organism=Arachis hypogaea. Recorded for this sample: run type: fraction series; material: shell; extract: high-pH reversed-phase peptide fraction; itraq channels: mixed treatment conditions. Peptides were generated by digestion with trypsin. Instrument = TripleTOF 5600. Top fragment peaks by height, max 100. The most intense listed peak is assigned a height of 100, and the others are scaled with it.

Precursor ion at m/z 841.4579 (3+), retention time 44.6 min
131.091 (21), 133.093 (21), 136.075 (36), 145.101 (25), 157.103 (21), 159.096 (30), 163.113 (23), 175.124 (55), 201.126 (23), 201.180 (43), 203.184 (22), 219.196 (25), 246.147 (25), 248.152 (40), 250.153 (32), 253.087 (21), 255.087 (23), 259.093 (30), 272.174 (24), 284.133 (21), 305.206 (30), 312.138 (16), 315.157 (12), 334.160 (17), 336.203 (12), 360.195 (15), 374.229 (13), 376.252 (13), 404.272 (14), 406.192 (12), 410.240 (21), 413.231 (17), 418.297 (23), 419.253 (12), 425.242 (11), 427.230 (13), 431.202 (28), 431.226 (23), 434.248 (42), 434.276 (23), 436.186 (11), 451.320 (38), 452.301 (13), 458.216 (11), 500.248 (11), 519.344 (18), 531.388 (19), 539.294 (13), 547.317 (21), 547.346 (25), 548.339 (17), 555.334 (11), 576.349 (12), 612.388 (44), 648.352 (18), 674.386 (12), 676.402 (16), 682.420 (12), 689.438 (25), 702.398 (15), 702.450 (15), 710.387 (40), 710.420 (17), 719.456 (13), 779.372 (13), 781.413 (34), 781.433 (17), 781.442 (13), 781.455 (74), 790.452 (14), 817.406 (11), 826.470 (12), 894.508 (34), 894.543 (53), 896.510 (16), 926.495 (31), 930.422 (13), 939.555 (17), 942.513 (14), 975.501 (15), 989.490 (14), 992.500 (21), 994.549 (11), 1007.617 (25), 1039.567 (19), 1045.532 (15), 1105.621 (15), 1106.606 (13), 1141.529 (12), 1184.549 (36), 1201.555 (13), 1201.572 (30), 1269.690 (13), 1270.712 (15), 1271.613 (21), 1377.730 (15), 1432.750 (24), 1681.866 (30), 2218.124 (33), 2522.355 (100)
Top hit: [+304.2054]-ELYALLNLSPEASDEEIRR
Posterior probability: 90%
Formula: C103[13C]7H180N29[15N]O37; Mass error: +7.4 ppm; Matched intensity: 19%; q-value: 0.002; Observed mass: 2521.352 Da; Stretches of unproven order: Y3-A4, N7-S9, P10-E11, A12-S13, E15-R19
Fragment ions: y5 at 702.398 | y6 at 817.406 | y8 at 975.501 | y10 at 1201.572 | b1 at 434.248 | b2 at 547.346 | b4 at 781.442 | b5 at 894.508 | b6 at 1007.617 | y4-H2O at 555.334 | y10-NH3 at 1184.549 | a2 at 519.344 | a3 at 682.420 | parent at 2522.355 | immonium Y at 136.075